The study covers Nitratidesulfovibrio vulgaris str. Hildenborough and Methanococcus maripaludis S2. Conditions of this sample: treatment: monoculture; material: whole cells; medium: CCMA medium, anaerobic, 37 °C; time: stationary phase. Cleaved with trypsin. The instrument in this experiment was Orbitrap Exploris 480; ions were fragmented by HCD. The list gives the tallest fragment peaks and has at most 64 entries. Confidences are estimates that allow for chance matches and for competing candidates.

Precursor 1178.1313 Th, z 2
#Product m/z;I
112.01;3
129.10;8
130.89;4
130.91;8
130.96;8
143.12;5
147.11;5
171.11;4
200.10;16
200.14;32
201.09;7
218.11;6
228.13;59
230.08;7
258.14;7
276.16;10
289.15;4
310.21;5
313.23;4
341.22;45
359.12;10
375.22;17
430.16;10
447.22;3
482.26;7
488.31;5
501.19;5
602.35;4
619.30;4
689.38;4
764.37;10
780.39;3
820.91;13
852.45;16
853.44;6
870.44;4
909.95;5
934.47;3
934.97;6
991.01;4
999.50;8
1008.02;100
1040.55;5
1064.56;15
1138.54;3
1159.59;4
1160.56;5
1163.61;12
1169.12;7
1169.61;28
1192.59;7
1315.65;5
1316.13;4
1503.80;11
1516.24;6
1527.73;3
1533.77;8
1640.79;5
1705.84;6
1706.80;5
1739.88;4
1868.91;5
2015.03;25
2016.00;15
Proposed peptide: NLIPVLGDANRPQDYSNIVEK, probable, 90%
Elemental formula: C103H167N29O34
Monoisotopic mass: 2354.2230 Da
Share of listed intensity explained: 69%
Bonds covered: 12 of 20
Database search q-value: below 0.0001
Protein match: Fibrillarin-like rRNA/tRNA 2'-O-methyltransferase (flpA, Q6LZM7)
Residues: 123-143
Protein's organism: Methanococcus maripaludis
Measured neutral mass: 2354.248 Da
Order not fixed by the main ion series: N1-L2, P4-V5, L6-D8, A9-R11, P12-D14
Fragment ions: 1008.02 (y18^2), 228.13 (b2), 341.22 (b3), 200.14 (a2), 1169.61 (p-17^2), 2015.03 (y18), 375.22 (y3), 852.45 (y7), 1064.56 (y19^2), 1503.80 (b14), 276.16 (y2), 999.50 (y18-17^2), 129.10 (y1-18), 1533.77 (y13), 1192.59 (y10), 1169.12 (p-18^2), 482.26 (int. PVLGD), 258.14 (y2-18), 934.97 (b17^2+i), 143.12 (int. LG-28), 1040.55 (b19^2), 147.11 (y1), 310.21 (int. IPV), 909.95 (y16^2), 488.31 (y4), 313.23 (a3), 991.01 (b18^2), 689.38 (y6), 171.11 (int. LG), 602.35 (y5), 934.47 (b17^2)